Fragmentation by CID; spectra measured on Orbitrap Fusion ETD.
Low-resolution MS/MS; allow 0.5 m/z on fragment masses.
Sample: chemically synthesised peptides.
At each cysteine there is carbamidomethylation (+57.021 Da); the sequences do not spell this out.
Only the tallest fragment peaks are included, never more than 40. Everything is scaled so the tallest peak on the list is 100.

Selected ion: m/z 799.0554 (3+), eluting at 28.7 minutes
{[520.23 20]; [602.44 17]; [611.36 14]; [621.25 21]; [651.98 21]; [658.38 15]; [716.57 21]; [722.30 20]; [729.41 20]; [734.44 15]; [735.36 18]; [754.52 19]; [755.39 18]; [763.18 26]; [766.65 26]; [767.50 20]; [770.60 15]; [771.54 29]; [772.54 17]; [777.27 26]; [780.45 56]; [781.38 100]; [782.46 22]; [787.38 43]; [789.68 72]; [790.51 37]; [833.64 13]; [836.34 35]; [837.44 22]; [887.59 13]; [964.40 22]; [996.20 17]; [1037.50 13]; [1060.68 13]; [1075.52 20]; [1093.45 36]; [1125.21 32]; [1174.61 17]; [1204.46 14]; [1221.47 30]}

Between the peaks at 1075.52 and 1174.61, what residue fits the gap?
Between the peaks lies a gap of 99.09, matching valine (V), for which the residue mass is 99.07.

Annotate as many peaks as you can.
- y4, 520.23
- y5, 621.25
- y6, 722.30
- y7, 836.34
- y8, 964.40
- y9, 1093.45
- y10, 1221.47
- y10++, 611.36
- b6, 658.38
- b7, 729.41
- b11, 1075.52
- b12, 1174.61
- b14++, 716.57
- b15++, 780.45
- b19++, 996.20
- b20++, 1060.68
- b21++, 1125.21
- y10-NH3, 1204.46
- b15-H2O++, 771.54
- b13++ or y11-H2O++, 651.98

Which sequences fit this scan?
SKLSELAASTSVQEQNTTDEEK (0.99)